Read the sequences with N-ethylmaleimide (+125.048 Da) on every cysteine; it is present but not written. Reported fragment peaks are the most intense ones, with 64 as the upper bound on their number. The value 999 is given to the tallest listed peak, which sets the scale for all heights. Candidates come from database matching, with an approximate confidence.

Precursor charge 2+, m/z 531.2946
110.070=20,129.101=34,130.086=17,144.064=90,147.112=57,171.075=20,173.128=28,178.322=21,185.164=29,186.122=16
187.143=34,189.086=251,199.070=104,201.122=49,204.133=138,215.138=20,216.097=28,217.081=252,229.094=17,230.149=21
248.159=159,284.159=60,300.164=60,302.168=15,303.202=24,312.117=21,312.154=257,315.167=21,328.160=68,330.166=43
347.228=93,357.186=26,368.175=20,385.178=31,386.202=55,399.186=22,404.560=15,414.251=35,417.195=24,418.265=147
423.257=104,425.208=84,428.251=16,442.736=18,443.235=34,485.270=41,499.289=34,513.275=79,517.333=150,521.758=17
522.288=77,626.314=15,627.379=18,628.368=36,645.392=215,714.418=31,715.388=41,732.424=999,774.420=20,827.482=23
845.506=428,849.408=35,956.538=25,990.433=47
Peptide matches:
  DTLSQVAVTK: 99%
Chemical formula: C45H80N12O17 | Error: -1.7 ppm | Share of listed intensity explained: 77% | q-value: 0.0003 | Measured neutral mass: 1060.575 Da | Residues whose order the peaks leave open: D1-T2
Peak labels:
- 129.101: y1-H2O
- 130.086: y1-NH3
- 147.112: y1
- 173.128: internal LS-CO
- 187.143: internal TL-CO
- 189.086: a2
- 199.070: b2-H2O
- 201.122: internal LS
- 215.138: internal TL
- 216.097: internal SQ
- 217.081: b2
- 230.149: y2-H2O
- 248.159: y2
- 302.168: a3
- 312.154: b3-H2O
- 315.167: internal SQV
- 330.166: b3
- 347.228: y3
- 386.202: internal SQVA
- 399.186: b4-H2O
- 414.251: y8-H2O++
- 417.195: b4
- 418.265: y4
- 423.257: y8++
- 428.251: internal LSQV
- 517.333: y5
- 522.288: precursor-H2O++
- 626.314: b6-H2O
- 627.379: y6-H2O
- 628.368: y6-NH3
- 645.392: y6
- 714.418: y7-H2O
- 715.388: y7-NH3
- 732.424: y7
- 845.506: y8

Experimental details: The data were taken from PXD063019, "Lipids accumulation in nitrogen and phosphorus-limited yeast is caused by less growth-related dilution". The study's record names Yarrowia lipolytica and Rhodotorula toruloides. Experimental condition: strain: IFO0880; material: cells; method: label-free data-dependent acquisition, Orbitrap Fusion Lumos. For digestion, trypsin was used. These are HCD spectra.